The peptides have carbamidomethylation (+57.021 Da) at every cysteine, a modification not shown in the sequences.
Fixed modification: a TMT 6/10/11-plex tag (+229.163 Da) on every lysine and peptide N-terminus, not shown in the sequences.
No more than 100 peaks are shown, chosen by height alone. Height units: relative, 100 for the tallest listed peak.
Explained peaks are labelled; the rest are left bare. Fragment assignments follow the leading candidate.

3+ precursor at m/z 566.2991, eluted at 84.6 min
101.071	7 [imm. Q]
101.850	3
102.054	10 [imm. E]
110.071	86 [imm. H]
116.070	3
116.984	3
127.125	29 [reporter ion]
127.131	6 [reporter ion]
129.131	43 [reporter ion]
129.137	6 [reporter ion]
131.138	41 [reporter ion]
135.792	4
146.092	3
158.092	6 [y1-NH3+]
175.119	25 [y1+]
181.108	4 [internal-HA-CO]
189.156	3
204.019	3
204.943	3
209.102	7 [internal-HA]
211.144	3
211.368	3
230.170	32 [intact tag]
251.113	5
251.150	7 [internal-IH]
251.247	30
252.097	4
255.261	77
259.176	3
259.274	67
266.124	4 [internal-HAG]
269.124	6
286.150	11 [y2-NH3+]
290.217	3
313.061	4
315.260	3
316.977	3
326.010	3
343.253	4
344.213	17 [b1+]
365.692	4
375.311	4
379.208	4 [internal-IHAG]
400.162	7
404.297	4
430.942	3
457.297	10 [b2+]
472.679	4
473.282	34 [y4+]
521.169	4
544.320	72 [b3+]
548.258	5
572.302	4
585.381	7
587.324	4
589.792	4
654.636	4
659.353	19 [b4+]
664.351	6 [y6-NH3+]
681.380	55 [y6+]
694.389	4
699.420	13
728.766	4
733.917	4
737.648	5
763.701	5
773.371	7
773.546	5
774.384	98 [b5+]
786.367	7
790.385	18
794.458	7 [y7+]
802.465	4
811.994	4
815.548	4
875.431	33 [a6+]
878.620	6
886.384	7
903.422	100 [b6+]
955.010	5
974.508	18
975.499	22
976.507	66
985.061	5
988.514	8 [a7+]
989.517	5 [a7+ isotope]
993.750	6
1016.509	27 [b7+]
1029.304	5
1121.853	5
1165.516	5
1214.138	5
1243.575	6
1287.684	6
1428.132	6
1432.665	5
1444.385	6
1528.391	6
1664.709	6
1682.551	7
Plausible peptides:
* NLSDDEIHAGLQR - 99%
Modifications: only the fixed ones; Chemical formula: C68[13C]4H118N21[15N]O25; Precursor mass error: +0.7 ppm; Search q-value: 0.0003; Protein: non-specific serine/threonine protein kinase (MGAL_10B094102, A0A8B6HFZ0); Residues: 188-200; Organism: Mytilus galloprovincialis; Residues whose order the peaks leave open: H8-A9, G10-Q12

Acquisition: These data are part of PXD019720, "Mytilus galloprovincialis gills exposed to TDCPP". Organism(s): Mytilus galloprovincialis. Sample details: run type: fraction series; material: gills; mixed conditions: control, solvent control (acetone) and TDCPP 10 µg/L at 7 and 28 days; extract: high pH reversed-phase peptide fraction; fraction: fraction 4. Protein cleavage by trypsin. The mass spectrometer was LTQ Orbitrap Elite.